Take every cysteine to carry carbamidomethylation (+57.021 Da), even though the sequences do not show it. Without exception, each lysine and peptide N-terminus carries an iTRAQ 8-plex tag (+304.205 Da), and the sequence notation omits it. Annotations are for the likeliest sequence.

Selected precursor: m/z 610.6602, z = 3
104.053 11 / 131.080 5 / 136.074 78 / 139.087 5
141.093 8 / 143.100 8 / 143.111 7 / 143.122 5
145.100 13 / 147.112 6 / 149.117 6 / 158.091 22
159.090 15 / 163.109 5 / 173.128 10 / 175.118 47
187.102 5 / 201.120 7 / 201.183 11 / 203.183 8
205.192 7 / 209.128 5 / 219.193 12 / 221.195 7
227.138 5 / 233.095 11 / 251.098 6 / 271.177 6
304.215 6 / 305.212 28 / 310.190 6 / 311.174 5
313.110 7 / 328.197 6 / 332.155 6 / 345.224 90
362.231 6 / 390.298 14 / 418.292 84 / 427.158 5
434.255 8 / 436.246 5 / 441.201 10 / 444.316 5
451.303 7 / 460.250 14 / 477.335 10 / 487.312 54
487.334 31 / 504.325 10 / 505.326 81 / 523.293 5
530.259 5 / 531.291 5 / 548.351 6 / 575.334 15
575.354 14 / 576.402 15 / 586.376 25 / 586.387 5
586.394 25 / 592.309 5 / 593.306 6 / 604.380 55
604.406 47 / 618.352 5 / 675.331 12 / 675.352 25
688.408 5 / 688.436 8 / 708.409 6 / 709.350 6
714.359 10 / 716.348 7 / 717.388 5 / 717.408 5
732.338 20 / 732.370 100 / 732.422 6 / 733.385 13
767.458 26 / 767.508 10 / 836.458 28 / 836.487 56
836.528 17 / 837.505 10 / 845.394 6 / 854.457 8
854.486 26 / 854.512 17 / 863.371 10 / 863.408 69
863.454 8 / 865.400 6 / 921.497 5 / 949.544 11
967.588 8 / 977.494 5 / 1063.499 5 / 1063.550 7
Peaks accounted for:
mz,ion
104.053,immonium M
136.074,immonium Y
158.091,y1-NH3
175.118,y1
271.177,y2-NH3
305.212,tag ion
328.197,y3-NH3
345.224,y3
390.298,a1
418.292,b1
460.250,y4
477.335,a2
487.312,b2-H2O
505.326,b2
531.291,y5
576.402,a3
586.387,b3-H2O
604.406,b3
675.352,y7
714.359,y8-H2O
732.370,y8
767.458,b4
836.487,b5-H2O
845.394,y9-H2O
854.486,b5
863.408,y9
967.588,b6
1063.499,y11
Rank 1: ISVYSIMGGSADGLR
Estimated confidence: firm, 99%
Mods: only the fixed ones
Precursor mass error: -3.9 ppm
Protein match: Protein transport protein Sec31A (SEC31A, A0ABI7YAX8)
Protein positions: 328-342
Residues the ladder does not order: G9-S10, G13-L14

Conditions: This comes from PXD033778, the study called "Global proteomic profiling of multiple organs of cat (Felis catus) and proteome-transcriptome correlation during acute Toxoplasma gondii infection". The biological material was derived from Felis catus. Experimental condition: time: 7 days post-infection. The peptides result from digestion with trypsin. Which instrument? TripleTOF 5600.